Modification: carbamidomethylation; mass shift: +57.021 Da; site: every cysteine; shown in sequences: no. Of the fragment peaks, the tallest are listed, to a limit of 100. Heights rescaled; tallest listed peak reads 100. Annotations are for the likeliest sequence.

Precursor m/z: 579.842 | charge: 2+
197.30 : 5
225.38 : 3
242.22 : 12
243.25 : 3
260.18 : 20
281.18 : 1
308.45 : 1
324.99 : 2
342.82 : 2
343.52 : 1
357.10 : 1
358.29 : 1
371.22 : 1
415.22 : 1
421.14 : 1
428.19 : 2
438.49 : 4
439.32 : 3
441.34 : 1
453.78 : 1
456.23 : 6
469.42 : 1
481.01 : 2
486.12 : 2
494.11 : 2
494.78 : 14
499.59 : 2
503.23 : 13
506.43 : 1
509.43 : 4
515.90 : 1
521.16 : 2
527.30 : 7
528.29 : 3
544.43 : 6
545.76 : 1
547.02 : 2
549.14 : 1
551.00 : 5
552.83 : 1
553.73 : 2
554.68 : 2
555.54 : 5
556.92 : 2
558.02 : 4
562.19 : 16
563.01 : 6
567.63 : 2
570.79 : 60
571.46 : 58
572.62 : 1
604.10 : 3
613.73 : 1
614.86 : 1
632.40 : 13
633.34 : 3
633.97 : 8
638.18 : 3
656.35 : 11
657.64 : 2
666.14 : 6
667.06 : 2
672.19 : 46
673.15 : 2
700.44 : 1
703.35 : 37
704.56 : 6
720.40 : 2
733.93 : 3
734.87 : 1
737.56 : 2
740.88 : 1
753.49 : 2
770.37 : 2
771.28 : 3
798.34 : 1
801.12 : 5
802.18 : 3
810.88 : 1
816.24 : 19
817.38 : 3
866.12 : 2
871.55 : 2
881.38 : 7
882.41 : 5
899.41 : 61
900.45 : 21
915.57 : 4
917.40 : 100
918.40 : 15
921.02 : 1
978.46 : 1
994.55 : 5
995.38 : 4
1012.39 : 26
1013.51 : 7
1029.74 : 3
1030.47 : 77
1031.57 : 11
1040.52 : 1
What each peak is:
ion	m/z
y2 +LK	260.18
y4 +NE	503.23
y5 +E	632.40
y6 +A	703.35
y7 +L	816.24
y8 +T	917.40
y9 +L	1030.47
b2 +KL	242.22
b4 +TL	456.23
b5 +A	527.30
b6 +E	656.35
b8 +NE	899.41
b9 +L	1012.39
b5-H2O	509.43
b8-H2O	881.38
b9-H2O	994.55
parent-H2O++	570.79
b5 isotope	528.29
y5 isotope	633.34
y7 isotope	817.38
y8 isotope	918.40
y9 isotope	1031.57
Interpretation: KLTLAENELK
Assignment confidence: confident
Modifications: none
Elemental formula: C51H91N13O17
Monoisotopic mass: 1157.6656 Da
Explained intensity: 60%
Source protein: Os05g0543200 protein (Os05g0543200, Q0DGA7)
Species: Oryza sativa
Precursor neutral mass: 1157.669 Da
Residues whose order the peaks leave open: N7-E8

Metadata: The material is from Oryza sativa. Sample details: material: undifferentiated cultured cells; extract: tryptic digest; fraction: IEF fraction 4. Proteolytic enzyme: trypsin. Instrument of acquisition: LTQ Orbitrap. The fragment scans are low resolution (about ±0.5 m/z).